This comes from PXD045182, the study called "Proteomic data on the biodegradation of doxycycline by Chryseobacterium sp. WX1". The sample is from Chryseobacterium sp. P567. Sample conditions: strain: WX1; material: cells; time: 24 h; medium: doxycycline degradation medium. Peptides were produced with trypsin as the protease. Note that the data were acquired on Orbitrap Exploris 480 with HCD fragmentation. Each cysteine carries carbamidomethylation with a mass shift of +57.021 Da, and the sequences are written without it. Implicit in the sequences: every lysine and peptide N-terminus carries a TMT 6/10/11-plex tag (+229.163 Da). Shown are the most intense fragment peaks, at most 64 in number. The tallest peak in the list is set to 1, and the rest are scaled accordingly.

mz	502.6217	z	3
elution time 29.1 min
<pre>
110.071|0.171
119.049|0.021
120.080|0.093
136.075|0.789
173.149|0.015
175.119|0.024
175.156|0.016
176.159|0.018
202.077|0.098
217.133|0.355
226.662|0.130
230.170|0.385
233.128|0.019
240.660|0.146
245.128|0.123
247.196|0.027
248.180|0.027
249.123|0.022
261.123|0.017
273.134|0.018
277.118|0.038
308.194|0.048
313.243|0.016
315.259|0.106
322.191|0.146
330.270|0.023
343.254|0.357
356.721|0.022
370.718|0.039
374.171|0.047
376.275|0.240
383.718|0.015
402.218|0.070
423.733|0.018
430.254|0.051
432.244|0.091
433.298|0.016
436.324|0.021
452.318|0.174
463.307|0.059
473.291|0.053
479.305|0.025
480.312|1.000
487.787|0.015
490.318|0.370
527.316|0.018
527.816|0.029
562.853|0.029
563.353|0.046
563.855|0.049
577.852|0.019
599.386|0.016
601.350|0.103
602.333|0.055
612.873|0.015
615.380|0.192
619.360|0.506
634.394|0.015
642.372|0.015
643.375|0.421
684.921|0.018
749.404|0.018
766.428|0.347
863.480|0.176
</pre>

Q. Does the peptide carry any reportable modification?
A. No, none.

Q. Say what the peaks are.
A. 376.275: y1, 490.318: y2, 619.360: y3, 766.428: y4, 383.718: y4²⁺, 863.480: y5, 432.244: y5²⁺, 343.254: b1, 480.312: b2, 240.660: b2²⁺, 643.375: b3, 322.191: b3²⁺, 370.718: b4²⁺, 473.291: y2-NH3, 601.350: y3-H2O, 602.333: y3-NH3, 749.404: y4-NH3, 423.733: y5-NH3²⁺, 315.259: a1, 452.318: a2, 615.380: a3, 217.133: internal-PF-CO, 233.128: internal-YP-CO, 245.128: internal-PF, 249.123: internal-FE-CO, 261.123: internal-YP, 277.118: internal-FE, 374.171: internal-PFE, 110.071: imm. H, 120.080: imm. F, 136.075: imm. Y, 230.170: cleaved tag

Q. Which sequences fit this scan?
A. LHYPFENK [99%]

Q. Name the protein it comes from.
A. Isoleucine--tRNA ligase (ileS, A0AAD0YX32, Chryseobacterium indologenes), residues 619 to 626 (shared; other genes: 1).

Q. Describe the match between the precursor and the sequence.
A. The computed m/z is 502.6221; the error is therefore -0.7 ppm.

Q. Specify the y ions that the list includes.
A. y1, y2, y3, y4 and y5.